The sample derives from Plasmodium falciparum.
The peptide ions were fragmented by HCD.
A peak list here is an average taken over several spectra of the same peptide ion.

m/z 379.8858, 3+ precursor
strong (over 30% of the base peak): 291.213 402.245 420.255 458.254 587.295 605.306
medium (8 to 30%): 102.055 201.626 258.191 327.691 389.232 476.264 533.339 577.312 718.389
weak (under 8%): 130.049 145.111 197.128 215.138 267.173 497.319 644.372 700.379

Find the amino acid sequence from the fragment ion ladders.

The precursor ion (m/z 379.8858, charge 3+) has a neutral mass of 1136.636 Da.

In the y series, reading runs from the C-terminus and begins at water plus a proton (19.018):
y1 291.213: +272.195 = K(+144.10)
y2 420.255: +129.042 = E
y3 533.339: +113.084 = L/I
Gap from the last y ion to MH+: 604.30 = a stretch that the mass alone does not identify

Stepping through the b ions from the N-terminus, beginning from a proton (1.007):
b1 258.191: +257.184 = L/I with the terminal +144.10
b2 389.232: +131.041 = M
b3 476.264: +87.032 = S
b4 605.306: +129.042 = E
b5 718.389: +113.083 = L/I
MH+ - H2O - last b ion: 401.24 = a gap that may be E + K(+144.10) (this step gives no order)

The peptide that matches is (+144.10)-LMSELEK(+144.10), with a calculated mass of 1136.635 Da. These steps cannot tell L from I.

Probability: 0.99
Labelled peaks: 102.055 -> imm(E), 145.111 -> whole tag, 201.626 -> y2-H2O(2+), 258.191 -> b1, 267.173 -> y3(2+), 291.213 -> y1, 389.232 -> b2, 402.245 -> y2-H2O, 420.255 -> y2, 458.254 -> b3-H2O, 476.264 -> b3, 533.339 -> y3, 577.312 -> a4, 587.295 -> b4-H2O, 605.306 -> b4, 644.372 -> y4-H2O, 700.379 -> b5-H2O, 718.389 -> b5